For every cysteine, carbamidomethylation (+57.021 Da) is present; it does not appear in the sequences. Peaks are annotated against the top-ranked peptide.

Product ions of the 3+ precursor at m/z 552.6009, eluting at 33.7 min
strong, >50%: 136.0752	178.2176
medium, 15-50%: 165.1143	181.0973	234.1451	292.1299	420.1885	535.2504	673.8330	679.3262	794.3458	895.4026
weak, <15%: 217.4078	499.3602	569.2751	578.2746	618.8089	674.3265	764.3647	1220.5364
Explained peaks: 234.1451 [y2] | 578.2746 [y5] | 679.3262 [y6] | 895.4026 [y8] | 569.2751 [y9²⁺] | 618.8089 [y10²⁺] | 292.1299 [b2] | 420.1885 [b3] | 673.8330 [y11-H2O²⁺] | 674.3265 [y11-NH3²⁺] | 136.0752 [immonium Y]
Best hit: YQQVK[GG]TDTSQESK
Estimated probability: 99%
Formula: C68H110N20O28; Theoretical neutral mass: 1654.7798 Da; Precursor mass error: +0.6 ppm; Intensity explained: 53%; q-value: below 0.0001; Protein match: Exportin-5 (XPO5, Q9HAV4); Residues: 204-216; Protein's organism: Homo sapiens; Precursor neutral mass: 1654.781 Da

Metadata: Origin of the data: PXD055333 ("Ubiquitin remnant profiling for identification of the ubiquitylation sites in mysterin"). The sample under study is from Homo sapiens. Experimental condition: strain: HEK293T; material: cells; genotype: mysterin RING finger mutant (H4014N) overexpression; extract: K-ε-GG ubiquitin remnant peptide enrichment. The peptides result from digestion with trypsin. Precursors were fragmented using HCD; instrument: Orbitrap Fusion Lumos.